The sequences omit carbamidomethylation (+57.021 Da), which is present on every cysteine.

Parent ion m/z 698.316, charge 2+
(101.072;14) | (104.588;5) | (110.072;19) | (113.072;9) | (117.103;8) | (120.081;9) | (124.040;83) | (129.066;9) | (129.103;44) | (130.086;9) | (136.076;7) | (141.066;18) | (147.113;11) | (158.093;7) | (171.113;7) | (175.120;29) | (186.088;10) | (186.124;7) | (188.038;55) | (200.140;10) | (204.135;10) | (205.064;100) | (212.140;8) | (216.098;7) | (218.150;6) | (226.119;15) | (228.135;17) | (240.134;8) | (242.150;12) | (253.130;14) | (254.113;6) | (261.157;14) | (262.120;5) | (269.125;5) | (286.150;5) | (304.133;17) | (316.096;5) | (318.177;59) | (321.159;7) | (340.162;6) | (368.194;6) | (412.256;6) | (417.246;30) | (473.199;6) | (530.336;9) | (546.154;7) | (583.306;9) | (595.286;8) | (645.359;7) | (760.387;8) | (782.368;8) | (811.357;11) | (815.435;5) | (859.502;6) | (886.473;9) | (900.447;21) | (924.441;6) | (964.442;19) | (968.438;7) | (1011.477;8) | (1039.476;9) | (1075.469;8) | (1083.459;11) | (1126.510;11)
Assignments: 101.072: Imm-Q, 129.103: y_1-H2O, 130.086: y_1-NH3, 141.066: b_2-CH4SO, 147.113: y_1, 186.124: y_2-H2O, 204.135: y_2, 205.064: b_2, 240.134: b_3-CH4SO, 261.157: y_3, 304.133: b_3, 318.177: y_4, 368.194: b_4-CH4SO, 417.246: y_5, 530.336: y_6, 645.359: y_7, 760.387: y_8, 900.447: y_10-CH4SO, 964.442: y_10, 1075.469: y_11-NH3
Putative peptide: GM[Oxidation]VQGM[Oxidation]DDIVGGGK [99%]
Modified residues: oxidation on M2 and oxidation on M6
Molecular formula: C55H94N16O22S2
Calculated monoisotopic mass: 1394.6170 Da
Share of listed intensity explained: 45%
Bonds covered: 11 of 13
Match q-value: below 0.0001
Source protein: Elongation factor G 1 (fusA1, Q7WRC7)
Protein positions: 635-648
Protein's organism: Bordetella bronchiseptica
Observed mass: 1394.617 Da
Order taken from the database: G1-M2, G5-M6

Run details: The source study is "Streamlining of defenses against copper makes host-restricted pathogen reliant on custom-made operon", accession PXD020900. Species sampled: Bordetella bronchiseptica. Sample conditions: material: cells; medium: Stainer-Scholte medium. Proteins were digested with trypsin. Which instrument? Q Exactive.